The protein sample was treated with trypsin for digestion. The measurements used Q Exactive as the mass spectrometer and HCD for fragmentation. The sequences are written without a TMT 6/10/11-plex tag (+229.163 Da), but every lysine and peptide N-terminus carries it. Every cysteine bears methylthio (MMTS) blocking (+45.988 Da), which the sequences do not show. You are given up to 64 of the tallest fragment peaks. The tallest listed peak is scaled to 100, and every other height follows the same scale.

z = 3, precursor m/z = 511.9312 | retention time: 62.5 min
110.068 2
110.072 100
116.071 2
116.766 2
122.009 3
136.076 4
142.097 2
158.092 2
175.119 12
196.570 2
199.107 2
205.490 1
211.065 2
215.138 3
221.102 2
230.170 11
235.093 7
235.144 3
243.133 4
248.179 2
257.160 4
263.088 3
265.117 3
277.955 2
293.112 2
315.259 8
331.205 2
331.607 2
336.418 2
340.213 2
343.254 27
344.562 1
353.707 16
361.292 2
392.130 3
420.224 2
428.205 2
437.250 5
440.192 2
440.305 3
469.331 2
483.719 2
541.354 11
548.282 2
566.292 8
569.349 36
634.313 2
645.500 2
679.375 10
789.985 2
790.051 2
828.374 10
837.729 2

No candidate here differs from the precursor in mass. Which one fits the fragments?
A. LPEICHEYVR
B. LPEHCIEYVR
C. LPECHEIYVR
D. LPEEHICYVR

Answer: B

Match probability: 0.99
Assignments:
110.072 → imm. H
136.076 → imm. Y
158.092 → y1-17
175.119 → y1
215.138 → internal IE-28
230.170 → whole tag
235.093 → internal CI-28
243.133 → internal IE
257.160 → y2-17
263.088 → internal CI
265.117 → internal EY-28
293.112 → internal EY
315.259 → a1
343.254 → b1
353.707 → b4^2
392.130 → internal CIE
420.224 → y3-17
428.205 → b5^2
437.250 → y3
440.305 → b2
541.354 → a3
548.282 → y4-18
566.292 → y4
569.349 → b3
679.375 → y5
828.374 → y6